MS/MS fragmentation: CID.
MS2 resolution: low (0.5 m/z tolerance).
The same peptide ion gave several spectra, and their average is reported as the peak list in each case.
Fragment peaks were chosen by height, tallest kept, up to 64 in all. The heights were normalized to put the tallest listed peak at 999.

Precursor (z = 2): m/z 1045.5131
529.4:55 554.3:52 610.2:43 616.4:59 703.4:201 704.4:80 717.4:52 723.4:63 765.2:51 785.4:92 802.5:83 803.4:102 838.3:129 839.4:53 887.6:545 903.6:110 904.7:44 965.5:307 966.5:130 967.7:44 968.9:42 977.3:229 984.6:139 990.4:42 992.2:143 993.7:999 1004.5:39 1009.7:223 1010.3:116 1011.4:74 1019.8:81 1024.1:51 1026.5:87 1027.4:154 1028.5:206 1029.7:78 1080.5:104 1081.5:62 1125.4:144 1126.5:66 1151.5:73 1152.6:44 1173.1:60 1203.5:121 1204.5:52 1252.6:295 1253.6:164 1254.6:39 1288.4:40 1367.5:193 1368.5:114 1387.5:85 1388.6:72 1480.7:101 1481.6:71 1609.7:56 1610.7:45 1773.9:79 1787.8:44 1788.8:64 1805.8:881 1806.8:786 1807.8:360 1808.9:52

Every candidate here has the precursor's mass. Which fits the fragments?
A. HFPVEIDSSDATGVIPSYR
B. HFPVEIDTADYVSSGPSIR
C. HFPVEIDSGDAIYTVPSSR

Selected: B, HFPVEIDTADYVSSGPSIR. Matched b and y ions stand at 10 for A, 21 for B and 12 for C.

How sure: near certain
Peak labels: 1805.8 y17 | 1806.8 y17 13C | 965.5 y9 | 1252.6 y12 | 977.3 y18 2+ | 703.4 y7 | 1367.5 y13 | 1253.6 y12 13C | 1125.4 b10 | 966.5 y9 13C | 838.3 b7 | 1010.3 b9 | 1368.5 y13 13C | 903.6 y17 2+ | 1080.5 y10 | 1480.7 y14 | 785.4 y8-NH3 | 1387.5 b12 | 802.5 y8 | 704.4 y7 13C | 1011.4 b9 13C | 1151.5 y11 | 1388.6 b12 13C | 1481.6 y14 13C | 1126.5 b10 13C | 1788.8 y17-NH3 | 723.4 b6 | 1081.5 y10 13C | 616.4 y6 | 1609.7 y15 | 529.4 y5 | 839.4 b7 13C | 1610.7 y15 13C | 1787.8 y17-H2O | 1152.6 y11 13C | 610.2 b5 | 1288.4 b11